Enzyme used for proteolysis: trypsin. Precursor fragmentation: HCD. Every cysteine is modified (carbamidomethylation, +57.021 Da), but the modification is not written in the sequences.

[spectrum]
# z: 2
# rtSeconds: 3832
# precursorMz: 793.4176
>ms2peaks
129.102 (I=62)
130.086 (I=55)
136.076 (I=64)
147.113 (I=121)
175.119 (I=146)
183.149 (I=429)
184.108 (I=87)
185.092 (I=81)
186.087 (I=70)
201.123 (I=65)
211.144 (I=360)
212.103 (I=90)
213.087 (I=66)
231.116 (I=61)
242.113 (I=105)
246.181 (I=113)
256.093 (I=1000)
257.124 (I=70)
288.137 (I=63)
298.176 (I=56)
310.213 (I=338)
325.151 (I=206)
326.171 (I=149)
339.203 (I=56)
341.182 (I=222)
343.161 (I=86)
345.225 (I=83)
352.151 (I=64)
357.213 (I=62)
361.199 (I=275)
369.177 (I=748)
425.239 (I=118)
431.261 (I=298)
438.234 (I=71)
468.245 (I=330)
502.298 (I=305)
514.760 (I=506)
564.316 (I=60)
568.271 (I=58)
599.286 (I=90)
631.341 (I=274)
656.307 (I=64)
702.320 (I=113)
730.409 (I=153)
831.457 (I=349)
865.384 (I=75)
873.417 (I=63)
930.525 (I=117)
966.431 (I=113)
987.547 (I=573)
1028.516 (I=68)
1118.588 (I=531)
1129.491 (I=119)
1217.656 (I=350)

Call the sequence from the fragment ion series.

Taking the precursor at m/z 793.4176 with its charge of 2+, we get a neutral mass of 1584.821 Da.

y series, read from the C-terminus, starting from water plus a proton (19.018):
y1 147.113: +128.095 = K
y2 246.181: +99.068 = V
y4 431.261: +185.080 = tentatively A + N, or G + Q, order unknown
y5 502.298: +71.037 = A
y6 631.341: +129.043 = E
y7 730.409: +99.068 = V
y8 831.457: +101.048 = T
y9 930.525: +99.068 = V
y10 987.547: +57.022 = G
y11 1118.588: +131.041 = M
y12 1217.656: +99.068 = V
Whole peptide (MH+) minus the last y ion: 368.17 = an open gap

In the b series, reading runs from the N-terminus and begins at a proton (1.007):
b 256.093: +255.086 = an open gap
b 369.177: +113.084 = L/I
b 468.245: +99.068 = V
b 599.286: +131.041 = M
b 656.307: +57.021 = G

Partial sequence: [255.086 Da]LVMGVTVEA[185.080 Da]VK. Mass does not tell L from I, so L stands for either.

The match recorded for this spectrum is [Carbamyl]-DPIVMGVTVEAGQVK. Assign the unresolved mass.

The gap of 255.086 is [Carbamyl]-DP, calculated 255.086.
The gap of 185.080 is GQ, calculated 185.080.
Whole peptide: calculated 1584.818 Da, measured 1584.821.

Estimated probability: 99%
Assigned peaks: 129.102 y1-H2O+ | 130.086 y1-NH3+ | 147.113 y1+ | 183.149 int. PI-CO | 186.087 int. GQ | 201.123 int. VT | 211.144 int. PI | 231.116 int. VM | 246.181 y2+ | 256.093 b2+ | 257.124 int. AGQ | 288.137 int. VMG | 310.213 int. PIV | 341.182 a3+ | 357.213 y3-NH3+ | 369.177 b3+ | 431.261 y4+ | 468.245 b4+ | 502.298 y5+ | 599.286 b5+ | 631.341 y6+ | 656.307 b6+ | 730.409 y7+ | 831.457 y8+ | 930.525 y9+ | 987.547 y10+ | 1118.588 y11+ | 1217.656 y12+